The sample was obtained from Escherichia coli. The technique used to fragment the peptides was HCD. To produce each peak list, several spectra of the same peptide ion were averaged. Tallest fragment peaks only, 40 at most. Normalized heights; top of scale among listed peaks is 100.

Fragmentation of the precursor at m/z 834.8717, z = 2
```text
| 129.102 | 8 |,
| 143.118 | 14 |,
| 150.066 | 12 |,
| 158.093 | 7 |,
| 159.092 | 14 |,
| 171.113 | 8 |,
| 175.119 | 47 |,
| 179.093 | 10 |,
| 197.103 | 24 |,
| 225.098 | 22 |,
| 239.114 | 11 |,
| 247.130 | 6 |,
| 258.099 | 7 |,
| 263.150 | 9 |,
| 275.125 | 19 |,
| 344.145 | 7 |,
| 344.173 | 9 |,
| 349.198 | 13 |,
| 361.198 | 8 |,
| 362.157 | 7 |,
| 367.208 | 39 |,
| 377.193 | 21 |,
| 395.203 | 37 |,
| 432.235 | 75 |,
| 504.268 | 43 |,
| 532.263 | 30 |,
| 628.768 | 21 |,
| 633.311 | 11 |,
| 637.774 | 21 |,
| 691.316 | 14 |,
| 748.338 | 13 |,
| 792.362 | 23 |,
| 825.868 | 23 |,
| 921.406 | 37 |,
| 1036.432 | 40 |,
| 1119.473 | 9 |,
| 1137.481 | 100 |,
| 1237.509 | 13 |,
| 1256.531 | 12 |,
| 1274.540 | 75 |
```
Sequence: GISHHTDETGSDAWR
Certainty: 99%
PTMs: none
Calculated monoisotopic mass: 1667.7288 Da
Protein's organism: Escherichia coli
Residues whose order the peaks leave open: G1-I2, S3-H4, G10-D12
Peaks accounted for: 143.118 = a2, 158.093 = y1-NH3, 159.092 = immonium W, 171.113 = b2, 175.119 = y1, 197.103 = internal SH-CO, 225.098 = internal SH, 239.114 = internal HT, 247.130 = internal HH-CO, 275.125 = internal HH, 344.145 = internal SHH-H2O, 344.173 = y2-NH3, 361.198 = y2, 362.157 = internal SHH, 367.208 = a4, 377.193 = b4-H2O, 395.203 = b4, 432.235 = y3, 504.268 = a5, 532.263 = b5, 628.768 = y11-H2O++, 633.311 = b6, 637.774 = y11++, 691.316 = y6, 748.338 = b7, 792.362 = y7, 825.868 = precursor-H2O++, 921.406 = y8, 1036.432 = y9, 1119.473 = y10-H2O, 1137.481 = y10, 1237.509 = b12, 1256.531 = y11-H2O, 1274.540 = y11